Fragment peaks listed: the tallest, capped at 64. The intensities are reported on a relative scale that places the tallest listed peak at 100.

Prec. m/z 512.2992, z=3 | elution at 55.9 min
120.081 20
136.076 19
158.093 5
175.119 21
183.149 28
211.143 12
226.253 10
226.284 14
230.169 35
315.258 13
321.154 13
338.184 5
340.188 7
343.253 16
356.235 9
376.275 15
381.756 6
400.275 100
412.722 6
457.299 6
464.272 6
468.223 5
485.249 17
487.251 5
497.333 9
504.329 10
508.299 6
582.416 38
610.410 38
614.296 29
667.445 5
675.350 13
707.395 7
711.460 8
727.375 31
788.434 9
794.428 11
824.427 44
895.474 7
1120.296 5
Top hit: (tmt)-IGPITPLEFYR (prob. 99%)
Modified residues: a TMT 6/10/11-plex tag on the N-terminus
Molecular formula: C71[13C]4H116N15[15N]O18
Theoretical neutral mass: 1533.8758 Da
Precursor mass error: -0.0 ppm
Intensity explained: 79%
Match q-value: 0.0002
Protein match: Bleomycin hydrolase (BLMH, Q13867)
Protein positions: 245-255
Measured neutral mass: 1533.876 Da
Matched peaks:
mz,ion
400.275,b2+
824.427,y6+
610.410,b4+
582.416,a4+
230.169,whole tag
727.375,y5+
614.296,y4+
183.149,PI-CO internal
175.119,y1+
120.081,immonium F
136.076,immonium Y
485.249,y3+
343.253,b1+
321.154,y2-NH3+
315.258,a1+
211.143,PI internal
497.333,b3+
711.460,b5+
340.188,PLE internal
412.722,y6++
487.251,PLEF internal
468.223,y3-NH3+
338.184,y2+
158.093,y1-NH3+

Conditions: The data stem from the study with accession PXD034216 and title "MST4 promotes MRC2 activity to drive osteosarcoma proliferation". Biological source: Homo sapiens. Proteins were proteolysed with trypsin. Peptides were fragmented with HCD and the spectra were recorded on Orbitrap Fusion.